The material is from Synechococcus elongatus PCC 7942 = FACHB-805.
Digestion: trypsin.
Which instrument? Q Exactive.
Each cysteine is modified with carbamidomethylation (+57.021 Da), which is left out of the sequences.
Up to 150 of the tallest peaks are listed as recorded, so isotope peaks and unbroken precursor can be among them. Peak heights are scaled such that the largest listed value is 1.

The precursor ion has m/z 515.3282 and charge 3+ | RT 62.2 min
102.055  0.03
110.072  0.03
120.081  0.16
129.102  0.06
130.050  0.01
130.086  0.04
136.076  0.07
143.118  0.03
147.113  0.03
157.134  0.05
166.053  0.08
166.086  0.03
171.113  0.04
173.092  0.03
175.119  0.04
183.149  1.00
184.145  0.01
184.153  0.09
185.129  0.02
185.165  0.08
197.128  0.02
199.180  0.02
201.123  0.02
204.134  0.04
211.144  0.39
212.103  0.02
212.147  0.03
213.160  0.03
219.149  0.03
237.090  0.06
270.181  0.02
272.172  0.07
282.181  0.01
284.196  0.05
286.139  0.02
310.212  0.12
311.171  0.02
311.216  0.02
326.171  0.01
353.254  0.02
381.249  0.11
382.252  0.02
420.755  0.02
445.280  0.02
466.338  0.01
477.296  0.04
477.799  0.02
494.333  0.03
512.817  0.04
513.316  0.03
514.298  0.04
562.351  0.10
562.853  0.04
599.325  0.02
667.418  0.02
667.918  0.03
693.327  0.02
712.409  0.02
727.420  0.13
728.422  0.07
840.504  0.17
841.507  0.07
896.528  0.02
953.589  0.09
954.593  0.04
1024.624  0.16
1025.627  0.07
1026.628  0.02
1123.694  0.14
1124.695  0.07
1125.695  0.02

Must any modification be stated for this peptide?
No, there is none to report.

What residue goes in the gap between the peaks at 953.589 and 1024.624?
The interval measures 71.035 and matches alanine (A), residue mass 71.037.

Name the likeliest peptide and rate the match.
PLPIVAILGRPNVGK
Estimated confidence: 0.99

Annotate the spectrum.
{"129.10": "y1-H2O", "130.09": "y1-NH3", "143.12": "VA-CO internal", "147.11": "y1", "157.13": "AI-CO internal", "171.11": "VA internal", "183.15": "a2", "184.15": "a2 isotope", "185.13": "AI internal", "185.17": "IV-CO internal", "204.13": "y2", "211.14": "b2", "212.10": "PN internal", "212.15": "b2 isotope", "213.16": "IV internal", "284.20": "IVA internal", "310.21": "PIV internal", "311.17": "PNV internal", "311.22": "PIV internal isotope", "381.25": "PIVA internal", "382.25": "PIVA internal isotope", "420.76": "y8++", "445.28": "y13+++", "477.30": "y9++", "477.80": "y9++ isotope", "494.33": "PIVAI internal", "512.82": "y10++", "513.32": "y10++ isotope", "562.35": "y11++", "562.85": "y11++ isotope", "667.42": "y13++", "667.92": "y13++ isotope", "727.42": "y7", "728.42": "y7 isotope", "840.50": "y8", "841.51": "y8 isotope", "953.59": "y9", "954.59": "y9 isotope", "1024.62": "y10", "1025.63": "y10 isotope", "1026.63": "y10 2nd isotope", "1123.69": "y11", "1124.70": "y11 isotope", "1125.70": "y11 2nd isotope"}